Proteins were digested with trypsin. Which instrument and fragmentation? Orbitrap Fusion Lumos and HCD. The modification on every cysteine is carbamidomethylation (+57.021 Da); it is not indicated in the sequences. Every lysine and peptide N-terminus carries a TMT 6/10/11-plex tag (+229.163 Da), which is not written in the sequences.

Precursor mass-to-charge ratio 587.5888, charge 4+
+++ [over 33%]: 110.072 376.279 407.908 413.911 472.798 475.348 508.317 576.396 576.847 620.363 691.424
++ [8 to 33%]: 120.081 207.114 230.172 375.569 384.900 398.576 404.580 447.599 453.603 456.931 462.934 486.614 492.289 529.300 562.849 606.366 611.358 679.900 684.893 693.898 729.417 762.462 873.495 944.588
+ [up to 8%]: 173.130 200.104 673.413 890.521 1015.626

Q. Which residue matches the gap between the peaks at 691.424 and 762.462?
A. It works out to 71.038, which fits alanine (A) (residue mass 71.037).

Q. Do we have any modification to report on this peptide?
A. No reportable modification.

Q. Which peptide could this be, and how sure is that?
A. LKEDAHSFAQADTVK
How sure: confident, 99%
Other candidates: n/a

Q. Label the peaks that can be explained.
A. H immonium 110.072, F immonium 120.081, internal AQ 200.104, cleaved tag 230.172, y1 376.279, b6+++ 384.900, b7+++ 413.911, b8+++ 462.934, b4++ 472.798, y2 475.348, b9+++ 486.614, b5++ 508.317, b10+++ 529.300, y3 576.396, b6++ 576.847, b7-H2O++ 611.358, b7++ 620.363, y4-H2O 673.413, b8-H2O++ 684.893, y4 691.424, b8++ 693.898, b9++ 729.417, y5 762.462, y6-NH3 873.495, y6 890.521, b4 944.588, b5 1015.626

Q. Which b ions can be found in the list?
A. b4, b5, b6, b7, b8, b9 and b10.

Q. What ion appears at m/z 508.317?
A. The peak at m/z 508.317 is assigned to b5++, which represents the first 5 residues (LKEDA), charge 2+.